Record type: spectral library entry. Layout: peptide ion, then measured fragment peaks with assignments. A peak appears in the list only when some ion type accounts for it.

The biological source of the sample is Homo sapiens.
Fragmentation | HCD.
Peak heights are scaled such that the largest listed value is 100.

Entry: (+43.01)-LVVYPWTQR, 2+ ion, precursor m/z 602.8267
84.045/3 immonium Q-NH3;86.097/39 immonium L/I;129.102/39 a1;136.076/12 immonium Y;157.097/65 b1;159.092/3 immonium W;171.150/4 internal VV-CO;175.119/8 y1;199.144/3 internal VV;228.170/7 a2;
235.144/6 internal VY-CO;256.166/88 b2;263.140/3 internal VY;284.139/2 internal PW;327.239/2 a3;344.182/16 y5++;404.224/4 y3;425.713/4 y6++;590.304/7 y4;670.333/7 y5-NH3;
687.357/100 y5;832.413/3 y6-H2O;833.400/4 y6-NH3;850.420/68 y6;949.488/46 y7;1048.555/9 y8
Confidence: 99%